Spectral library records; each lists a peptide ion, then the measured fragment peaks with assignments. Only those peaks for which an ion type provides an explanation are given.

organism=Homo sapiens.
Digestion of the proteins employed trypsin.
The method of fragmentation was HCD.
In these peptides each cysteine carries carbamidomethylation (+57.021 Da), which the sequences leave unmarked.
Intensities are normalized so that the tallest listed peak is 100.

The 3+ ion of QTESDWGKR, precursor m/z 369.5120
101.071 = 8% "a1", 102.055 = 24% "imm. E", 159.092 = 70% "imm. W", 175.119 = 37% "y1",
186.123 = 6% "internal GK", 203.067 = 6% "internal SD", 203.102 = 13% "internal TE-CO", 212.103 = 11% "b2-H2O",
213.087 = 15% "b2-NH3", 231.098 = 7% "internal TE", 265.148 = 28% "y4-NH3 2+", 273.661 = 74% "y4 2+",
303.213 = 12% "y2", 331.175 = 20% "y5 2+", 341.145 = 3% "b3-H2O", 343.208 = 6% "y3-NH3",
360.236 = 100% "y3", 363.508 = 45% "precursor-H2O 3+", 374.691 = 58% "y6 2+", 428.175 = 8% "b4-H2O",
430.207 = 80% "y7-H2O 2+", 439.211 = 18% "y7 2+", 480.732 = 3% "y8-H2O 2+", 489.735 = 7% "y8 2+",
543.205 = 42% "b5-H2O", 546.315 = 42% "y4", 661.342 = 15% "y5", 748.378 = 15% "y6"
P(correct): 99%